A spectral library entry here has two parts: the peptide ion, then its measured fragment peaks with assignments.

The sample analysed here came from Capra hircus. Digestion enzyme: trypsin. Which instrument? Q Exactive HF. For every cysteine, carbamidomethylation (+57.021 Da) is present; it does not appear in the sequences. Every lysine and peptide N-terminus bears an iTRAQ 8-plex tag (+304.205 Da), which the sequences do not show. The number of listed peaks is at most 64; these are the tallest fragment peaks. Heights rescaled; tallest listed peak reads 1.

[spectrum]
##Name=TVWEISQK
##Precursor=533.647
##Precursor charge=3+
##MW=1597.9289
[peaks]
101.071=0.103 imm Q / 102.055=0.409 imm E / 105.066=0.153 / 129.102=0.063 / 130.065=0.533 /
132.081=0.059 / 139.087=0.070 / 141.091=0.114 / 143.110=0.094 / 145.101=0.112 /
147.109=0.195 / 149.117=0.068 / 153.108=0.067 / 159.091=0.959 imm W / 163.111=0.055 /
170.060=0.090 / 173.129=0.057 / 181.061=0.056 / 187.087=0.182 / 197.129=0.044 /
201.124=0.056 / 201.183=0.334 / 203.183=0.289 / 205.190=0.133 / 215.140=0.057 /
216.099=0.131 / 219.193=0.262 / 221.194=0.226 / 223.202=0.091 / 227.418=0.053 /
258.146=0.053 / 281.185=0.147 / 298.159=0.045 / 299.102=0.130 / 301.675=0.065 /
305.209=0.164 tag ion / 316.131=0.119 / 344.164=0.062 / 346.208=0.060 / 362.228=0.151 /
376.246=0.043 / 388.245=0.539 / 406.256=0.621 b1 / 420.237=0.050 / 451.314=0.724 y1 /
459.320=0.098 / 461.296=0.096 / 477.330=0.201 a2 / 487.313=0.322 b2-H2O / 504.320=0.060 /
505.325=1.000 b2 / 561.354=0.090 / 562.346=0.299 y2-NH3 / 574.351=0.057 / 579.371=0.121 y2 /
613.359=0.048 / 647.417=0.070 / 648.398=0.046 y3-H2O / 663.404=0.231 a3 / 666.404=0.453 y3 /
691.400=0.611 b3 / 779.488=0.084 y4 / 792.450=0.101 a4 / 820.447=0.668 b4
How sure: confident, 99%

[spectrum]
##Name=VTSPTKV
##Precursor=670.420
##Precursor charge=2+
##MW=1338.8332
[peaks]
127.087=0.120 / 139.087=0.154 / 141.093=0.349 / 143.082=0.087 / 143.108=0.195 /
145.101=0.418 / 147.110=0.385 / 149.117=0.147 / 155.081=0.092 / 157.097=0.070 /
159.104=0.150 / 163.111=0.139 / 171.077=0.468 / 188.110=0.080 / 201.180=0.631 /
203.184=0.655 / 205.190=0.256 / 219.191=0.356 / 221.195=0.351 / 223.201=0.121 /
242.114=0.170 / 268.129=0.122 / 304.225=0.188 / 305.207=0.414 / 311.170=0.087 /
313.189=0.105 / 339.166=0.196 / 376.282=0.215 a1 / 404.277=1.000 b1 / 410.244=0.131 /
438.242=0.117 / 451.314=0.098 / 461.294=0.101 / 481.242=0.114 / 487.314=0.177 b2-H2O /
495.252=0.072 / 505.323=0.203 b2 / 508.336=0.146 / 509.237=0.166 / 550.383=0.151 y2 /
556.336=0.089 / 564.362=0.080 a3 / 574.345=0.226 b3-H2O / 585.841=0.259 / 592.356=0.275 b3 /
675.428=0.073 / 676.426=0.212 / 732.446=0.115 / 733.448=0.371 / 748.484=0.479 y4 /
772.447=0.078 b5-H2O / 789.470=0.095 / 790.461=0.076 b5 / 807.477=0.077 / 832.518=0.109 /
835.513=0.218 y5 / 918.546=0.119 y6-H2O / 936.562=0.452 y6 / 1035.631=0.601 / 1073.620=0.163 /
1175.718=0.075 / 1179.733=0.088 / 1193.712=0.086 / 1197.746=0.079
How sure: fairly confident, 85%

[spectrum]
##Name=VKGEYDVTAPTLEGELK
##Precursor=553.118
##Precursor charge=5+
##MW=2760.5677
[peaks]
102.055=0.222 imm E / 130.050=0.051 / 136.076=0.168 imm Y / 139.086=0.042 / 141.091=0.068 /
143.104=0.032 / 145.100=0.096 / 147.109=0.106 / 149.117=0.040 / 153.108=0.188 /
159.077=0.034 internal GE-CO / 170.045=0.034 / 171.113=0.116 internal PT-CO / 181.097=0.159 internal PT-H2O / 187.072=0.111 internal GE /
187.109=0.038 / 187.144=0.059 / 197.129=0.049 / 199.108=0.132 internal PT / 201.182=0.163 /
203.184=0.135 / 205.190=0.060 / 215.141=0.058 / 219.192=0.149 / 221.194=0.115 /
223.201=0.055 / 226.161=0.039 y1²⁺ / 243.134=0.053 internal LE / 279.097=0.044 internal YD / 282.703=0.068 y2²⁺ /
294.182=0.069 internal PTL-H2O / 305.208=0.135 tag ion / 312.192=0.040 internal PTL / 404.277=0.151 b1 / 418.790=0.229 b2²⁺ /
441.234=0.059 internal PTLE / 447.301=0.087 b3²⁺ / 450.312=0.036 / 451.314=0.642 y1 / 497.825=0.069 /
509.295=0.033 / 511.321=0.051 / 511.822=0.327 b4²⁺ / 564.398=0.177 y2 / 579.358=0.046 /
593.357=0.095 b5²⁺ / 595.852=0.044 y8²⁺ / 627.299=0.047 / 650.367=0.143 / 650.867=1.000 b6²⁺ /
686.403=0.038 / 700.402=0.170 b7²⁺ / 728.917=0.072 / 741.422=0.037 / 741.920=0.305 b8-H2O²⁺ /
750.459=0.124 y4 / 750.925=0.126 b8²⁺ / 777.440=0.107 b9-H2O²⁺ / 786.444=0.171 b9²⁺ / 876.496=0.048 b11-H2O²⁺ /
879.507=0.073 y5 / 897.453=0.052 / 992.585=0.043 y6 / 996.525=0.085
How sure: confident, 99%

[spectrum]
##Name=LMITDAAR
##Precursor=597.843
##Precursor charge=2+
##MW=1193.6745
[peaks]
104.053=0.090 imm M / 112.087=0.090 imm R-NH3 / 139.087=0.055 / 141.091=0.069 / 143.081=0.034 internal AA /
143.108=0.052 / 145.100=0.128 / 147.108=0.117 / 149.116=0.056 / 158.092=0.211 y1-NH3 /
159.103=0.053 / 163.110=0.067 / 165.118=0.046 / 175.119=0.680 y1 / 187.072=0.036 internal DA /
200.111=0.038 / 201.182=0.232 / 203.183=0.139 / 205.190=0.088 / 217.082=0.062 internal TD /
217.137=0.123 internal MI-CO / 219.192=0.060 / 221.195=0.042 / 229.130=0.125 y2-NH3 / 245.132=0.177 internal MI /
246.156=0.074 y2 / 282.155=0.042 / 288.119=0.111 internal TDA / 300.166=0.110 y3-NH3 / 304.225=0.100 /
305.207=0.106 / 312.156=0.033 internal ITD-H2O / 317.193=1.000 y3 / 330.166=0.046 internal ITD / 331.150=0.055 /
359.155=0.051 internal TDAA / 390.296=0.079 a1 / 401.202=0.049 internal ITDA / 415.194=0.068 y4-NH3 / 418.292=0.444 b1 /
432.219=0.086 y4 / 516.237=0.069 y5-NH3 / 521.336=0.061 a2 / 532.240=0.053 / 533.268=0.193 y5 /
549.333=0.323 b2 / 646.352=0.229 y6 / 662.418=0.084 b3 / 777.391=0.474 y7 / 787.376=0.057 /
846.452=0.046 / 872.463=0.036 / 878.487=0.165 b5 / 890.475=0.845 / 949.535=0.054 b6 /
974.489=0.050 / 976.494=0.090 / 1028.556=0.038 / 1030.566=0.035 / 1034.569=0.060 /
1046.562=0.100 / 1048.572=0.125 / 1052.579=0.193 / 1054.584=0.090
How sure: confident, 99%

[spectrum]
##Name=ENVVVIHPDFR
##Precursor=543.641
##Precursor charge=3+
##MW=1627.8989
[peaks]
101.071=0.049 / 102.055=0.069 imm E / 110.071=1.000 imm H / 112.087=0.037 imm R-NH3 / 136.076=0.509 /
139.087=0.051 / 141.092=0.044 / 143.109=0.039 / 145.100=0.054 / 147.109=0.086 /
149.117=0.033 / 153.107=0.162 / 157.097=0.044 / 158.093=0.061 y1-NH3 / 159.104=0.066 /
163.111=0.047 / 165.118=0.034 / 166.062=0.060 / 175.119=0.281 y1 / 185.092=0.031 internal PD-CO /
187.144=0.058 / 190.098=0.061 / 201.182=0.145 / 202.087=0.038 / 203.184=0.106 /
205.191=0.084 / 213.088=0.104 internal PD / 219.194=0.114 / 221.194=0.086 / 223.201=0.055 /
235.118=0.061 internal HP / 251.151=0.058 internal IH / 265.119=0.070 / 293.114=0.073 / 305.162=0.082 y2-NH3 /
305.209=0.084 tag ion / 322.187=0.920 y2 / 323.228=0.098 / 332.135=0.054 / 336.165=0.036 y5²⁺ /
350.143=0.032 internal HPD / 350.220=0.057 internal VIH / 376.151=0.034 / 405.243=0.035 / 418.294=0.055 /
420.179=0.034 y3-NH3 / 434.251=0.233 b1 / 437.212=0.040 y3 / 451.314=0.074 / 517.244=0.105 y4-NH3 /
520.296=0.079 a2 / 534.265=0.249 y4 / 547.294=0.056 / 548.293=0.719 b2 / 619.368=0.176 a3 /
646.365=0.039 / 647.362=0.551 b3 / 671.326=0.139 y5 / 718.444=0.031 / 746.430=0.333 b4 /
784.411=0.112 y6 / 845.499=0.119 b5 / 883.475=0.120 y7 / 982.547=0.037 y8
How sure: confident, 99%

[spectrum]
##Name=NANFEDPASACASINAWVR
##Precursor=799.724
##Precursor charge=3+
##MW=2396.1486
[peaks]
102.055=0.090 imm E / 110.072=0.146 / 133.043=0.242 imm C(cam) / 136.076=0.146 / 141.103=0.254 internal PA-CO /
145.101=0.101 / 147.109=0.140 / 153.110=0.081 / 158.093=0.079 y1-NH3 / 159.076=0.112 internal AS /
159.092=0.116 imm W / 169.098=0.166 internal PA / 175.119=0.555 y1 / 185.093=0.070 / 201.183=0.210 /
203.184=0.126 / 204.080=0.107 internal AC-CO / 212.103=0.066 / 219.193=0.116 / 221.195=0.115 /
226.119=0.074 / 227.427=0.105 / 228.134=0.095 internal IN / 232.075=0.130 internal AC / 238.119=0.418 internal PAS-H2O /
244.093=0.071 / 256.129=0.132 internal PAS / 274.188=0.105 y2 / 301.096=0.065 / 305.211=0.108 tag ion /
309.156=0.075 / 323.217=0.075 / 376.204=0.095 / 419.254=0.435 b1 / 433.268=0.155 /
451.318=0.068 / 460.267=0.073 y3 / 462.295=0.097 a2 / 490.290=0.314 b2 / 531.305=0.107 y4 /
576.337=0.065 a3 / 604.334=0.491 b3 / 645.348=0.303 y5 / 688.398=0.063 / 706.399=0.134 /
714.423=0.084 / 723.406=0.098 a4 / 751.398=0.216 b4 / 758.431=0.132 y6 / 759.425=0.065 /
835.438=0.116 / 842.472=0.072 / 845.464=0.484 y7 / 852.450=0.066 a5 / 880.443=0.252 b5 /
916.500=0.358 y8 / 939.537=0.589 / 950.473=0.109 / 978.453=0.175 b6-NH3 / 995.469=1.000 b6 /
1076.532=0.367 y9 / 1147.557=0.161 y10 / 1163.547=0.073 / 1234.602=0.284 y11
How sure: confident, 99%